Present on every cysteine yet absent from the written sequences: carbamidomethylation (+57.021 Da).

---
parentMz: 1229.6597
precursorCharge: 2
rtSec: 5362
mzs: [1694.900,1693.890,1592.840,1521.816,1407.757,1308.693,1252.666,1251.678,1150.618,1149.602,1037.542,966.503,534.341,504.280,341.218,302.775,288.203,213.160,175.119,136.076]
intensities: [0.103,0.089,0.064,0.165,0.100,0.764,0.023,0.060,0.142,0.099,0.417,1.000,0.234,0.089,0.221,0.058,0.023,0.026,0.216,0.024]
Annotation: y1 at 175.119, y2 at 288.203, y8 at 966.503, internal VI at 213.160
Proposed peptides:
#1 GVIN(+0.98)IIPGSGGIAGQ(+0.98)RLSEHPDIR - 0.45
Observed mass: 2457.305 Da

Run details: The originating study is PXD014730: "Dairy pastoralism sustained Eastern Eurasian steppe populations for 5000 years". Derived from Homo sapiens. Recorded for this sample: material: dental calculus; extract: demineralized, SP3 protein extraction. Proteins were subjected to digestion with trypsin. These spectra were measured on Q Exactive.